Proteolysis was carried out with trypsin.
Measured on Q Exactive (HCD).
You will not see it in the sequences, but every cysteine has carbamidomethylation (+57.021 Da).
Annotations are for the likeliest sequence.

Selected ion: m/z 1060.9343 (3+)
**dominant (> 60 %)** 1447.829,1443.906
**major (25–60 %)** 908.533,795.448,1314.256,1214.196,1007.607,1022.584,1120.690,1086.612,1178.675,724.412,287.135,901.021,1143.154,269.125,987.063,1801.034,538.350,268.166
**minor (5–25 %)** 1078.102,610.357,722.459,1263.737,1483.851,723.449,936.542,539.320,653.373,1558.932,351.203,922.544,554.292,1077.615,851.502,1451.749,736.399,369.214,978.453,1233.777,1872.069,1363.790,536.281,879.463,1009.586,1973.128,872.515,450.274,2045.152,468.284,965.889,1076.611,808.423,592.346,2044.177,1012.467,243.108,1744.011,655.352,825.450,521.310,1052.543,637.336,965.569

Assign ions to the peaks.
243.108 [int GGQ] | 268.166 [int PAV] | 269.125 [b3-H2O] | 287.135 [b3] | 369.214 [int PAVT] | 468.284 [int PAVTV] | 536.281 [b6-H2O] | 538.350 [y4] | 539.320 [int PAVTVA] | 554.292 [b6] | 637.336 [b7-H2O] | 653.373 [y5] | 655.352 [b7] | 722.459 [y13++] | 724.412 [y6] | 736.399 [b8-H2O] | 795.448 [y7] | 808.423 [b9-NH3] | 825.450 [b9] | 872.515 [y16++] | 879.463 [b10-NH3] | 901.021 [y17++] | 908.533 [y8] | 936.542 [y18++] | 987.063 [y19++] | 1007.607 [y9] | 1009.586 [b11] | 1022.584 [y20++] | 1077.615 [y21-H2O++] | 1078.102 [y21-NH3++] | 1086.612 [y21++] | 1120.690 [y10] | 1143.154 [y22++] | 1178.675 [y23++] | 1214.196 [y24++] | 1233.777 [y11] | 1263.737 [y25++] | 1314.256 [y26++] | 1363.790 [y27++] | 1443.906 [y13] | 1447.829 [y29++] | 1558.932 [y14] | 1744.011 [y16] | 1801.034 [y17] | 1872.069 [y18] | 1973.128 [y19] | 2044.177 [y20]

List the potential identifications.
NTAPAVTVAALQATAGGQDPLLLVLAADHLIR - confident

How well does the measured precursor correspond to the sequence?
Calc. m/z 1060.9295, error +4.5 ppm.

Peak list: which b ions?
b3, b6, b7, b9 and b11.

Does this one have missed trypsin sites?
Missed sites: 0.